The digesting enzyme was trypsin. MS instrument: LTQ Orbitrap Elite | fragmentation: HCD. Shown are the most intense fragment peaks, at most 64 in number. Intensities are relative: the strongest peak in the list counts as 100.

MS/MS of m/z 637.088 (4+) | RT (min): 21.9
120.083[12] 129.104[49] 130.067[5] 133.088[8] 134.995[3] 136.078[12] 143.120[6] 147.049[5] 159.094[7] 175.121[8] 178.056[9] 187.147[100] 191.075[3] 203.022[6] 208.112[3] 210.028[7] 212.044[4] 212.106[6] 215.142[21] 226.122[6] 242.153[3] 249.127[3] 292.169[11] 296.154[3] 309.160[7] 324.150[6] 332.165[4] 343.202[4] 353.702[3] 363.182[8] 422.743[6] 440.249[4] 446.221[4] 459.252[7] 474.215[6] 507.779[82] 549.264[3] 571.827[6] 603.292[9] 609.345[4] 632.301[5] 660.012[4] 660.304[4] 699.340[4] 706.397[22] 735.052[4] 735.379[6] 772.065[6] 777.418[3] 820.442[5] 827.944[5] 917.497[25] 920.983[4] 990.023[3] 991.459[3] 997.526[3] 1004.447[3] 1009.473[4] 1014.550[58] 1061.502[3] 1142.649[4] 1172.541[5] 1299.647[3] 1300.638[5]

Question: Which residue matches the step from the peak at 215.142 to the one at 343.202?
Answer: The residue mass of glutamine (Q) is 128.059, which matches the gap of 128.060.

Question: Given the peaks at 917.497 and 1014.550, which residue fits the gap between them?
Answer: The residue mass of proline (P) is 97.053, which matches the gap of 97.053.

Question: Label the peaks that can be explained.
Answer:
m/z 175.121: y1
m/z 609.345: y5
m/z 706.397: y6
m/z 353.702: y6(2+)
m/z 820.442: y7
m/z 917.497: y8
m/z 459.252: y8(2+)
m/z 1014.550: y9
m/z 507.779: y9(2+)
m/z 1142.649: y10
m/z 571.827: y10(2+)
m/z 777.418: y13(2+)
m/z 827.944: y14(2+)
m/z 920.983: y15(2+)
m/z 660.012: y16(3+)
m/z 735.052: y18(3+)
m/z 215.142: b2
m/z 343.202: b3
m/z 997.526: y9-NH3
m/z 187.147: a2
m/z 212.106: internal PN
m/z 226.122: internal QP
m/z 242.153: internal LQ
m/z 249.127: internal TF
m/z 292.169: internal YK
m/z 296.154: internal HW-CO
m/z 309.160: internal PPN
m/z 324.150: internal HW
m/z 363.182: internal PQH
m/z 549.264: internal PQHW
m/z 120.083: immonium F
m/z 136.078: immonium Y
m/z 159.094: immonium W

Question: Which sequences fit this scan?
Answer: TLQPQHWTTFYKPPNPTFSVR 90%

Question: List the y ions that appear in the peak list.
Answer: y1, y5, y6, y7, y8, y9, y10, y13, y14, y15, y16 and y18.

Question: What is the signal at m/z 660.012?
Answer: The ion y16(3+) gives the peak at m/z 660.012; it corresponds to the last 16 residues (HWTTFYKPPNPTFSVR), charge 3+.

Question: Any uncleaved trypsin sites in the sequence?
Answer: Count: 0.